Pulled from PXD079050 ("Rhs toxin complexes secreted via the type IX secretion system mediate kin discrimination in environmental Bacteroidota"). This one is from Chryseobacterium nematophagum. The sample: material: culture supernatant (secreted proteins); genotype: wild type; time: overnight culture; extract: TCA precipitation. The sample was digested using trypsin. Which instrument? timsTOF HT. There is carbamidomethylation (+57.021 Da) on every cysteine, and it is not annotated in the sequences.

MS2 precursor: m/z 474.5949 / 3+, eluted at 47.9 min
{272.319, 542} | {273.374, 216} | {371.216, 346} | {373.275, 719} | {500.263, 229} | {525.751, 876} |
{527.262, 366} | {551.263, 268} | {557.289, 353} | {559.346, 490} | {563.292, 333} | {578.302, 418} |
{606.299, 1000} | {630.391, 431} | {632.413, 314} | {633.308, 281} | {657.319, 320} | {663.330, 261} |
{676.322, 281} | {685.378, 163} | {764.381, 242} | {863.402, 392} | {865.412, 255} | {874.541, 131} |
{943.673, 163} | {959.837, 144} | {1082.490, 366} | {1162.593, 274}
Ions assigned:
373.275 → y3
559.346 → y4
630.391 → y5
606.299 → b6
863.402 → b8
1162.593 → b10
500.263 → y9-H2O 2+
578.302 → a6
Top hit: TRFGSGWAWLIK
ID confidence: 0.90
Alternative assignments: nothing close
Calculated monoisotopic mass: 1420.7616 Da
Precursor mass error: +0.9 ppm
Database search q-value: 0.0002
Residues the ladder does not order: T1-G6, I11-K12